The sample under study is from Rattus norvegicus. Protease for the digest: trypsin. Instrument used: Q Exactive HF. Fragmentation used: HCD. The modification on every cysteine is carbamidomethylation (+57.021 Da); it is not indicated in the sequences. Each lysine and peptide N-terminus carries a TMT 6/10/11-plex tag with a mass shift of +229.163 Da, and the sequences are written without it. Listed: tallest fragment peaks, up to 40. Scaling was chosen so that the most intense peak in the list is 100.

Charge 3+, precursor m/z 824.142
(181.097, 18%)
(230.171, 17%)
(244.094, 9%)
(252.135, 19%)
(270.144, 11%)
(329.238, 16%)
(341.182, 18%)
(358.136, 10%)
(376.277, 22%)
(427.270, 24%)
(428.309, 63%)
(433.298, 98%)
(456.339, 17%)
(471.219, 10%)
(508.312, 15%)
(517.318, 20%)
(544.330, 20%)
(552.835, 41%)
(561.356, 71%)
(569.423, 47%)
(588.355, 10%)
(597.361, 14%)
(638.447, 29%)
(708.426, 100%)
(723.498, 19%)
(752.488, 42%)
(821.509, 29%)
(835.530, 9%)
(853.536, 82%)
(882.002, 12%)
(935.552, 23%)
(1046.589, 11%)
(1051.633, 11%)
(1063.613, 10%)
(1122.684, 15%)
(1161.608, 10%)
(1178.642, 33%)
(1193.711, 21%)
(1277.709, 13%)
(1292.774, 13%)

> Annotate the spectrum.
cleaved tag (230.17) | internal DQ (244.09) | internal PTA-18 (252.14) | internal PTA (270.14) | b1 (329.24) | internal PTAA (341.18) | internal DQN (358.14) | y1 (376.28) | b2 (428.31) | y2 (433.30) | internal DQNL (471.22) | y3-17 (544.33) | y3 (561.36) | b4 (638.45) | y4 (708.43) | b5 (752.49) | y5 (821.51) | b6-18 (835.53) | b6 (853.54) | y6 (935.55) | y7-17 (1046.59) | b8 (1051.63) | y7 (1063.61) | b9 (1122.68) | y8-17 (1161.61) | y8 (1178.64) | b10 (1193.71) | y9 (1277.71) | b11 (1292.77)

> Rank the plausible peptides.
VVPINTPTAAVDQNLFQGK (confident)